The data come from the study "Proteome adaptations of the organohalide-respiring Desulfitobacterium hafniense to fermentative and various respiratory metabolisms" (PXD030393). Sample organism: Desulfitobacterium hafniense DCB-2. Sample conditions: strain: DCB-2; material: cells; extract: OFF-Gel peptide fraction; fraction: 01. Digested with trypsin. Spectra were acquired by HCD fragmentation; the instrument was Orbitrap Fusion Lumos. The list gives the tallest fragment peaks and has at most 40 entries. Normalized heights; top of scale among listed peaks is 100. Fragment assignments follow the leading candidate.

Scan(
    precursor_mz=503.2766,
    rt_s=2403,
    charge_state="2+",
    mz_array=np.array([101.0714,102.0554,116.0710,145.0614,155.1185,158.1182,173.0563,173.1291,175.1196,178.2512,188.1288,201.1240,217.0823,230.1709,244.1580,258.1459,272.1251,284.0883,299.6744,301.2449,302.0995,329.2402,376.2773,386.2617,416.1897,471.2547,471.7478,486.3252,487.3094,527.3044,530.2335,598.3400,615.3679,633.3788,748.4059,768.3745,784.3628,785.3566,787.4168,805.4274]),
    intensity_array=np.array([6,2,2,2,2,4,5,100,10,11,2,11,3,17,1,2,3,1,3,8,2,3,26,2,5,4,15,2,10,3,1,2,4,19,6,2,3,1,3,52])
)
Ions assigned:
376.2773 y1+
633.3788 y3+
748.4059 y4+
805.4274 y5+
201.1240 b2+
258.1459 b3+
486.3252 y2-H2O+
487.3094 y2-NH3+
615.3679 y3-H2O+
787.4168 y5-H2O+
173.1291 a2+
145.0614 int. GD-CO
173.0563 int. GD
272.1251 int. VGD
284.0883 int. GDE-H2O
302.0995 int. GDE
101.0714 Q immonium
102.0554 E immonium
230.1709 intact tag
Peptide matches:
#1 TVGDEQK[TMT6plex] (95%)
Formula: C39[13C]4H73N10[15N]O16
Theoretical neutral mass: 1004.5341 Da
Mass error: +4.5 ppm
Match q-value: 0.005
From protein: Putative cell wall binding repeat 2-containing protein (Dhaf_4483, B8FWI6)
Protein's organism: Desulfitobacterium hafniense